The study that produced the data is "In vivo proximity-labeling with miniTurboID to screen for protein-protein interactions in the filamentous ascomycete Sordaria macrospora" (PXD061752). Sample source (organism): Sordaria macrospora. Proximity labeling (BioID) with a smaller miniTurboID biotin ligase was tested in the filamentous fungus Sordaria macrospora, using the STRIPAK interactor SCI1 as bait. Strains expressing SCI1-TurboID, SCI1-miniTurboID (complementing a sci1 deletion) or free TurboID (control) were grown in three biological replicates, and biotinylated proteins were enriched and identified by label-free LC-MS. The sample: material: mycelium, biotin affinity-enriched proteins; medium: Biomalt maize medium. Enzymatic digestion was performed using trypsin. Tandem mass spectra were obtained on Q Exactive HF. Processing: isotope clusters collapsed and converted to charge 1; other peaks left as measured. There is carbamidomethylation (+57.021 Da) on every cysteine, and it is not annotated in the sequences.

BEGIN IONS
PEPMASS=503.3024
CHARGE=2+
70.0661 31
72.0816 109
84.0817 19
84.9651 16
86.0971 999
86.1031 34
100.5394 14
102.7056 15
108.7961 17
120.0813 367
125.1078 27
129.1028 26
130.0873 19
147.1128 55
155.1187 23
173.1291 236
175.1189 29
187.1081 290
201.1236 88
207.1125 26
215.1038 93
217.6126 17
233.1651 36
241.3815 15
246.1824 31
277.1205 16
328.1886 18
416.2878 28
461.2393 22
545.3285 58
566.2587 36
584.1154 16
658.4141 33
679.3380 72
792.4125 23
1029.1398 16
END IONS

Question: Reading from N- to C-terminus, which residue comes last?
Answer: Lysine, written K.

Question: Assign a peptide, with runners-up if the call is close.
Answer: LSFLEAVVK
Assignment confidence: very strong

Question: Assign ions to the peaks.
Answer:
m/z 72.0816: Imm-V
m/z 84.0817: Imm-K-NH3
m/z 86.0971: Imm-L/I
m/z 120.0813: Imm-F
m/z 129.1028: y1-H2O
m/z 130.0873: y1-NH3
m/z 147.1128: y1
m/z 173.1291: a2
m/z 201.1236: b2
m/z 246.1824: y2
m/z 416.2878: y4
m/z 461.2393: FLEA internal
m/z 545.3285: y5
m/z 658.4141: y6

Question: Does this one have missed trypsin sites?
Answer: None.